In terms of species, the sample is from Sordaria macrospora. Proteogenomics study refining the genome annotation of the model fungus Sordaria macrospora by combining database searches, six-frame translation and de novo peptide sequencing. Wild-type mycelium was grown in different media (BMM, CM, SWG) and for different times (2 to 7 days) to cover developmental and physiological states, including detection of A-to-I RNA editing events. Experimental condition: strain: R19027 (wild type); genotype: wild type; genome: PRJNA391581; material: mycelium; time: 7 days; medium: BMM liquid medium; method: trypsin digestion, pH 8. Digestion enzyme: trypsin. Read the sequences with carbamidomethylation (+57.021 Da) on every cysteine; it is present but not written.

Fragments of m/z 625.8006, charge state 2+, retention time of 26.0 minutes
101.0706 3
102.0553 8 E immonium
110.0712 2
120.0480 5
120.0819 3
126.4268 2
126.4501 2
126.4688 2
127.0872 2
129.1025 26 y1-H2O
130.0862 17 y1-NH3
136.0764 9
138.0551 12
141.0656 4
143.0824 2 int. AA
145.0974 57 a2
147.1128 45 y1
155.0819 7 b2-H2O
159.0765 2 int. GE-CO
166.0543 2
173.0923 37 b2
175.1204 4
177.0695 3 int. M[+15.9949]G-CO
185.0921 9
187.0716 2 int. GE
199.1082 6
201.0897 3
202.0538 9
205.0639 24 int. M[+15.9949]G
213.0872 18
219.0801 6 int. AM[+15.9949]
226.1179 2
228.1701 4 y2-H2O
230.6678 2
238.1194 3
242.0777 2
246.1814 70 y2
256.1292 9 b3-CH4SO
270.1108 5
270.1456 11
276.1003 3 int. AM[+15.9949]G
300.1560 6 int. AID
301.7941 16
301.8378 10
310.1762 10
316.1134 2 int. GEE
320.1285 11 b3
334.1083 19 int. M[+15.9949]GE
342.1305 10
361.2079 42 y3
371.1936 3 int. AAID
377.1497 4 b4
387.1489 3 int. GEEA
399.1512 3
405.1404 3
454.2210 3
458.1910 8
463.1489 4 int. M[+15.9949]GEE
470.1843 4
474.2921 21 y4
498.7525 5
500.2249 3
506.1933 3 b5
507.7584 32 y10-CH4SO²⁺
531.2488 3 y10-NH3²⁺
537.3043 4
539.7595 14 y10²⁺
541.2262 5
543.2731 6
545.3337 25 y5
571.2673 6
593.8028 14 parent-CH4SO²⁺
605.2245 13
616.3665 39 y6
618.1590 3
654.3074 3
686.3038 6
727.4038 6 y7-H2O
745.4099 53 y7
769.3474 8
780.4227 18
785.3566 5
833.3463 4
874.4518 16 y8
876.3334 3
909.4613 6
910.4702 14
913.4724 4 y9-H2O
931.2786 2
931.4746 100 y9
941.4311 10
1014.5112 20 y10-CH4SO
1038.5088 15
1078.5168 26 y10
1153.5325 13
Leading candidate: TAM[+15.9949]GEEAAIDVK
Posterior probability: 99%
Close rivals: none close
Mods: oxidation on M3
Chemical formula: C51H87N13O21S
Precursor mass error: +0.5 ppm
Backbone bonds with an ion: 10 of 11
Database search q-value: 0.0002
Organism: Sordaria macrospora
Observed mass: 1249.587 Da